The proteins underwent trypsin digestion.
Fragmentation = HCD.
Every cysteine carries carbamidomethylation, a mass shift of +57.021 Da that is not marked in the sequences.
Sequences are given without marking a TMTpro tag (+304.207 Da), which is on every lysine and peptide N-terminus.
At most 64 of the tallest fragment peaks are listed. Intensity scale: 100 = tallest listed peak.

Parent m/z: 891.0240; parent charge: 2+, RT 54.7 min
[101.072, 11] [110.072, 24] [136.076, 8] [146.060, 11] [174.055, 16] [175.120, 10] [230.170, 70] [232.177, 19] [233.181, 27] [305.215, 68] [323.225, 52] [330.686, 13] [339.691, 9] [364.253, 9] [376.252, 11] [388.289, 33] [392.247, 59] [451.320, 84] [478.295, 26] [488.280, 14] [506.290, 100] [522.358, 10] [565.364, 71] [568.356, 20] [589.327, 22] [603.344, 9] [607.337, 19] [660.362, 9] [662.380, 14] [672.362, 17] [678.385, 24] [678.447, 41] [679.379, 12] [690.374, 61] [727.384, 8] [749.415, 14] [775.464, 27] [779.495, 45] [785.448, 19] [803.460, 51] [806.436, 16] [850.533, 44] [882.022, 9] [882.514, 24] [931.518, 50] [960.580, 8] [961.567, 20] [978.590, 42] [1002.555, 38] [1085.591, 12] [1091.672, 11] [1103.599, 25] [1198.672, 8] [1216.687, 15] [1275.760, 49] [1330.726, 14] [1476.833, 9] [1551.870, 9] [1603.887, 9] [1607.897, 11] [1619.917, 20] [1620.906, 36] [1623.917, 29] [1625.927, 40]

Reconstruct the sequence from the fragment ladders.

Neutral precursor mass: 1780.033 Da, from m/z 891.0240 at charge 2+.

Reading from the C-terminal end, the y series starts at water plus a proton (19.018):
y1 451.320: +432.302 = K(+304.21)
y2 565.364: +114.044 = N
y3 678.447: +113.083 = L/I
y4 779.495: +101.048 = T
y5 850.533: +71.038 = A
y6 978.590: +128.057 = Q
y7 1091.672: +113.082 = L/I
y9 1275.760: +184.088 = maybe P + S; order not shown
Whole peptide (MH+) minus the last y ion: 505.28 = maybe N + S, after taking off the terminal +304.21; order not shown

b fragments, read from the N-terminus, starting with one proton (1.007):
b1 392.247: +391.240 = S with the terminal +304.21
b2 506.290: +114.043 = N
b3 603.344: +97.054 = P
b4 690.374: +87.030 = S
b5 803.460: +113.086 = L/I
b6 931.518: +128.058 = Q
b7 1002.555: +71.037 = A
b8 1103.599: +101.044 = T
b9 1216.687: +113.088 = L/I
b10 1330.726: +114.039 = N
From the last b ion to the whole peptide (MH+ - H2O): 432.30 = K(+304.21)

SNPSIQATLNK, calculated mass 1780.034 Da, is the peptide that was matched. The steps do not tell L from I, so the letters chosen there are not shown by the ladders.

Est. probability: 99%
Interpreted peaks: y1 at 451.320, y2 at 565.364, y3 at 678.447, y4 at 779.495, y5 at 850.533, y6 at 978.590, y7 at 1091.672, y9 at 1275.760, b1 at 392.247, b2 at 506.290, b3 at 603.344, b4 at 690.374, b5 at 803.460, b6 at 931.518, b7 at 1002.555, b8 at 1103.599, b9 at 1216.687, b10 at 1330.726, y6-H2O at 960.580, y6-NH3 at 961.567, b2-H2O at 488.280, b4-H2O at 672.362, b5-H2O at 785.448, b8-H2O at 1085.591, b9-H2O at 1198.672, a1 at 364.253, a2 at 478.295, a4 at 662.380, a5 at 775.464, prec-H2O(2+) at 882.022, prec-NH3(2+) at 882.514, imm Q at 101.072, whole tag at 305.215